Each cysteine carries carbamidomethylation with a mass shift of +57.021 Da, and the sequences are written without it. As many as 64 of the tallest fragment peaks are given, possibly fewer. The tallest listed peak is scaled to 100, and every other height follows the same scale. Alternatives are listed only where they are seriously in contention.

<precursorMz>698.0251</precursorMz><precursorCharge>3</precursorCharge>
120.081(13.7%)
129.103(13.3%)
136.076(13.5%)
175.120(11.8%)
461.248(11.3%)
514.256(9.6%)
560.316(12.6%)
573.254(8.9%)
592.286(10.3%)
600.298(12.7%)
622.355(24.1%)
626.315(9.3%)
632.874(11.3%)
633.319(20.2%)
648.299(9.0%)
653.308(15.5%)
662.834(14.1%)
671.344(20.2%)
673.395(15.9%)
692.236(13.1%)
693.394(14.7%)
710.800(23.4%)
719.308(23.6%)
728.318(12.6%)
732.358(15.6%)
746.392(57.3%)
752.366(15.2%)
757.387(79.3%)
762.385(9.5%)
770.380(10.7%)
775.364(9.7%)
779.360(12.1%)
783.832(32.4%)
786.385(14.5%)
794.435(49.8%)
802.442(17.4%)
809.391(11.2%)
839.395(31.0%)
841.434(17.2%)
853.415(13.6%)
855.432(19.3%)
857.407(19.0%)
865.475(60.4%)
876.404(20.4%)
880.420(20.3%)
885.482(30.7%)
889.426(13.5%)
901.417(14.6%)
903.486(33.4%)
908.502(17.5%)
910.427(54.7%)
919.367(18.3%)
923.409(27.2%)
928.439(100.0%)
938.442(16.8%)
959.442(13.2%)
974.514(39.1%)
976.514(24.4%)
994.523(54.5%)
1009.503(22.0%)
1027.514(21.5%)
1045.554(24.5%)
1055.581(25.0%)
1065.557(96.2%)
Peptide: EGAADKVDAAVAEATAFAEKK (99%)
Error: +2.4 ppm
Explained intensity: 42%
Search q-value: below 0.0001
Neutral mass: 2091.053 Da
Order taken from the database: E1-V7, D8-A9, A18-K21
What each peak is:
120.081(13.7%) [imm. F]
129.103(13.3%) [y1-H2O]
136.076(13.5%) [none]
175.120(11.8%) [none]
461.248(11.3%) [none]
514.256(9.6%) [b11^2]
560.316(12.6%) [none]
573.254(8.9%) [none]
592.286(10.3%) [none]
600.298(12.7%) [none]
622.355(24.1%) [y5]
626.315(9.3%) [none]
632.874(11.3%) [none]
633.319(20.2%) [none]
648.299(9.0%) [none]
653.308(15.5%) [none]
662.834(14.1%) [none]
671.344(20.2%) [b7]
673.395(15.9%) [none]
692.236(13.1%) [none]
693.394(14.7%) [y6]
710.800(23.4%) [none]
719.308(23.6%) [none]
728.318(12.6%) [none]
732.358(15.6%) [none]
746.392(57.3%) [none]
752.366(15.2%) [none]
757.387(79.3%) [none]
762.385(9.5%) [none]
770.380(10.7%) [none]
775.364(9.7%) [none]
779.360(12.1%) [none]
783.832(32.4%) [none]
786.385(14.5%) [none]
794.435(49.8%) [y7]
802.442(17.4%) [none]
809.391(11.2%) [b17^2]
839.395(31.0%) [b9-H2O]
841.434(17.2%) [none]
853.415(13.6%) [none]
855.432(19.3%) [none]
857.407(19.0%) [b9]
865.475(60.4%) [y8]
876.404(20.4%) [none]
880.420(20.3%) [none]
885.482(30.7%) [none]
889.426(13.5%) [none]
901.417(14.6%) [none]
903.486(33.4%) [none]
908.502(17.5%) [none]
910.427(54.7%) [b10-H2O]
919.367(18.3%) [none]
923.409(27.2%) [none]
928.439(100.0%) [b10]
938.442(16.8%) [none]
959.442(13.2%) [none]
974.514(39.1%) [none]
976.514(24.4%) [y9-H2O]
994.523(54.5%) [y9]
1009.503(22.0%) [b11-H2O]
1027.514(21.5%) [b11]
1045.554(24.5%) [none]
1055.581(25.0%) [none]
1065.557(96.2%) [y10]

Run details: Species listed for the study: Homo sapiens and Toxoplasma gondii RH. Sample details: strain: RH AP2XII-1 mAID / AP2XI-2 mAID; material: infected human foreskin fibroblast cells; genotype: AP2XII-1 and AP2XI-2 conditional double knockdown (auxin-inducible degron); treatment: indole-3-acetic acid (AP2 depletion); time: 48 h; medium: DMEM with 10% fetal bovine serum. Proteins were subjected to digestion with trypsin. Analysis was carried out on Q Exactive HF.